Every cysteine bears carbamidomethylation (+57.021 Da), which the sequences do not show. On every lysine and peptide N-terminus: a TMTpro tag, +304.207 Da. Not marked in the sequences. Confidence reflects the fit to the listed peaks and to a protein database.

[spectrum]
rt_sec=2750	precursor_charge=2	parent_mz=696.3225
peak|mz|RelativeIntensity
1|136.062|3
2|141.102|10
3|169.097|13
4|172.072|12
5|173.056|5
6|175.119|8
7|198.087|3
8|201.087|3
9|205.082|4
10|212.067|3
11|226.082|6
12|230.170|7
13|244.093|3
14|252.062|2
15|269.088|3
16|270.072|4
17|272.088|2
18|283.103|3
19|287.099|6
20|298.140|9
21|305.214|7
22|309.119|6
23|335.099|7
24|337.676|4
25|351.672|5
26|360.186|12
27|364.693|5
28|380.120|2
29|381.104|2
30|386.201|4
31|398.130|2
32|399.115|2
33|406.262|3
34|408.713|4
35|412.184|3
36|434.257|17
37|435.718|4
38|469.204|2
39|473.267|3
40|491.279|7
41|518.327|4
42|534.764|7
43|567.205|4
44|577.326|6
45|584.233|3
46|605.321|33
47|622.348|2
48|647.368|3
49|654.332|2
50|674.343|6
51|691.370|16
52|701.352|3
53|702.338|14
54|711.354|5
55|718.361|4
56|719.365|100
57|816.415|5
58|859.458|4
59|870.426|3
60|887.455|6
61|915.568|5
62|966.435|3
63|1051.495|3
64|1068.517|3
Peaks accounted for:
205.082 y2
434.257 b1
491.279 b2
605.321 b3
719.365 b4
816.415 b5
887.455 b6
244.093 y3-H2O
473.267 b2-H2O
701.352 b4-H2O
702.338 b4-NH3
870.426 b6-NH3
406.262 a1
577.326 a3
691.370 a4
859.458 a6
141.102 int(PA-CO)
169.097 int(PA)
172.072 int(GN)
173.056 int(GD)
201.087 int(AE)
287.099 int(NGD)
298.140 int(PAE)
412.184 int(NPAE)
469.204 int(PAENG)
584.233 int(PAENGD)
305.214 tag ion
Best hit: EGNNPAENGDA
Match confidence: 0.99
Modifications: only the fixed ones
Molecular formula: C49[13C]7H87N15[15N]2O24
Theoretical neutral mass: 1390.6285 Da
Precursor error: +1.4 ppm
Intensity explained: 66%
Backbone bonds with an ion: 7 of 10
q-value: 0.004
Termini: one end was not made by the enzyme

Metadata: Organism of origin: Homo sapiens. Proteolytic enzyme: trypsin. The instrument was Orbitrap Exploris 480, and the fragmentation method was HCD.